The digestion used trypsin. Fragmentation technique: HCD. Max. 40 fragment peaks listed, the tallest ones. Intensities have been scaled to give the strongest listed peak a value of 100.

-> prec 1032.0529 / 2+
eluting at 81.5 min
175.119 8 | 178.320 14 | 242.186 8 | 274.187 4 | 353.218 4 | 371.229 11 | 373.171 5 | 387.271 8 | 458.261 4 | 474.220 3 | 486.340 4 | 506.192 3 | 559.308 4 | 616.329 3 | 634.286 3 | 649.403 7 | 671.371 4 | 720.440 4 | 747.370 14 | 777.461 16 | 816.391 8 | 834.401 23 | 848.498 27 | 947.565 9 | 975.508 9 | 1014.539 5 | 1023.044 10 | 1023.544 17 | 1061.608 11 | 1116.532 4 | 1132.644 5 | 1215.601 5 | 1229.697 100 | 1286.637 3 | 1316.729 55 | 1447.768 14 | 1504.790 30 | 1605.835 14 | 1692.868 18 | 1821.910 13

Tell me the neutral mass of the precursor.
That works out to 2062.091 Da: (m/z − 1.00728) × 2.

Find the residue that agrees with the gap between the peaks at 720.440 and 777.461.
The spacing comes out at 57.021. That corresponds to glycine (G), residue mass 57.021.

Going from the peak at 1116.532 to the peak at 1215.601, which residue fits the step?
A gap of 99.069 fits valine (V), residue mass 99.068.

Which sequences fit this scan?
* LKESTGMSPANVAGAYVIVR - 99%

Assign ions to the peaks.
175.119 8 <y1+> | 178.320 14 <?> | 242.186 8 <b2+> | 274.187 4 <y2+> | 353.218 4 <b3-H2O+> | 371.229 11 <b3+> | 373.171 5 <?> | 387.271 8 <y3+> | 458.261 4 <b4+> | 474.220 3 <?> | 486.340 4 <y4+> | 506.192 3 <?> | 559.308 4 <b5+> | 616.329 3 <b6+> | 634.286 3 <?> | 649.403 7 <y5+> | 671.371 4 <?> | 720.440 4 <y6+> | 747.370 14 <b7+> | 777.461 16 <y7+> | 816.391 8 <b8-H2O+> | 834.401 23 <b8+> | 848.498 27 <y8+> | 947.565 9 <y9+> | 975.508 9 <y19++> | 1014.539 5 <?> | 1023.044 10 <precursor-H2O++> | 1023.544 17 <precursor-NH3++> | 1061.608 11 <y10+> | 1116.532 4 <b11+> | 1132.644 5 <y11+> | 1215.601 5 <b12+> | 1229.697 100 <y12+> | 1286.637 3 <b13+> | 1316.729 55 <y13+> | 1447.768 14 <y14+> | 1504.790 30 <y15+> | 1605.835 14 <y16+> | 1692.868 18 <y17+> | 1821.910 13 <y18+>

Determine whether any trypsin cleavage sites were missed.
Total missed: 1 (after K2).

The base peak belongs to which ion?
The ion observed at m/z 1229.697 is y12+. It represents the last 12 residues (PANVAGAYVIVR), charge 1+.

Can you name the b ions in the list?
b2, b3, b4, b5, b6, b7, b8, b11, b12 and b13.

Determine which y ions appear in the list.
y1, y2, y3, y4, y5, y6, y7, y8, y9, y10, y11, y12, y13, y14, y15, y16, y17, y18 and y19.